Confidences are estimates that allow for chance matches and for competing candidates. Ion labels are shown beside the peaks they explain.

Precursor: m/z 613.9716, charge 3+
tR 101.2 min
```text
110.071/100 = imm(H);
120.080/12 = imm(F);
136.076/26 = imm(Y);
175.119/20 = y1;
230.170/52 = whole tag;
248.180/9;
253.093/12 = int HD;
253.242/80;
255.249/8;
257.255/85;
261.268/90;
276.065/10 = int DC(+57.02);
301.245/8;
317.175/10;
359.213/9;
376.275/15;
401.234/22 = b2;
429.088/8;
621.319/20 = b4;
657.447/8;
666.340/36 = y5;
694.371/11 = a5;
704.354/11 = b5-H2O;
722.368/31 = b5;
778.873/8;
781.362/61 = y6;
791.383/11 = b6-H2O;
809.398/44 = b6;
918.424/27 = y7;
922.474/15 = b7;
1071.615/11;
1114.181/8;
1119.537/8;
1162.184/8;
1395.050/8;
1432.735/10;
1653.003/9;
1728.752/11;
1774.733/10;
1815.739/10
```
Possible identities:
#1 (+229.16)-GNYGTSLHDC(+57.02)IFAR - almost certain, 99%
Elemental formula: C77[13C]4H123N22[15N]O24S | Theoretical neutral mass: 1838.8937 Da | Mass error: -0.4 ppm | Explained intensity: 55% | Backbone bonds with an ion: 8 of 13 | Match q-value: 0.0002 | From protein: Cns1/TTC4 wheel domain-containing protein (MGAL_10B059085, A0A8B6BSA8) | Protein positions: 142-155 | Neutral mass: 1838.893 Da

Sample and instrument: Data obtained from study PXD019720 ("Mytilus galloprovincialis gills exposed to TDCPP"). Species of origin: Mytilus galloprovincialis. Proteins were digested with trypsin. Mass spectrometer: LTQ Orbitrap Elite.